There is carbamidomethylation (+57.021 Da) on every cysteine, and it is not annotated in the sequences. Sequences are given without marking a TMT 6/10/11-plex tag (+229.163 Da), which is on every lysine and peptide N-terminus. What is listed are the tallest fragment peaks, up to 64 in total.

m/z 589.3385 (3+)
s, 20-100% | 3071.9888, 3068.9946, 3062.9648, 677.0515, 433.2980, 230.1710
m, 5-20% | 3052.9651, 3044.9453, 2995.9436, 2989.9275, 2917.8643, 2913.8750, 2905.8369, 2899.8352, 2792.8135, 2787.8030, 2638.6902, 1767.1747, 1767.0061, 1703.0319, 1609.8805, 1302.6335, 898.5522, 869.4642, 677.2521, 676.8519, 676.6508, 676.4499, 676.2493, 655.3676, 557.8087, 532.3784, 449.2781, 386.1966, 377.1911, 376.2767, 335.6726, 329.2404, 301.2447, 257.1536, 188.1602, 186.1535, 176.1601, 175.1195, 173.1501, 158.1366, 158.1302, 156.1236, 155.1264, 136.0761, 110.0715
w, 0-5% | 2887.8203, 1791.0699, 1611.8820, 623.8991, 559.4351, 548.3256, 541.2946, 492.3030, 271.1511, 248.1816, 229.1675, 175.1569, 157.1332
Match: VYYVDHVEKR, 0.90
Precursor mass error: +0.5 ppm
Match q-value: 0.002
Species: Homo sapiens
Precursor neutral mass: 1764.994 Da
Order taken from the database: V4-D5, H6-E8
Interpreted peaks: y1+ = 175.1195 | y2+ = 532.3784 | y5++ = 449.2781 | b1+ = 329.2404 | b2+ = 492.3030 | b3+ = 655.3676 | b5+ = 869.4642 | a1+ = 301.2447 | imm(H) = 110.0715 | imm(Y) = 136.0761 | tag ion = 230.1710

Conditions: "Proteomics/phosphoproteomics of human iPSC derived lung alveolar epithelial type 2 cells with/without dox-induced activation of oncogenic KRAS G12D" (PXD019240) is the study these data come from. Sample from Homo sapiens. Sample conditions: strain: iPSC line with NKX2-1 GFP and SFTPC tdTomato reporters; material: iPSC-derived alveolar epithelial type 2 cells; genotype: doxycycline-inducible KRAS G12D in AAVS1; extract: whole proteome; tmt mix: doxycycline vs vehicle. For digestion, trypsin was used. Measurements were performed with Q Exactive HF-X as the instrument. Fragment m/z values are singly charged equivalents where a charge could be assigned, and as recorded otherwise.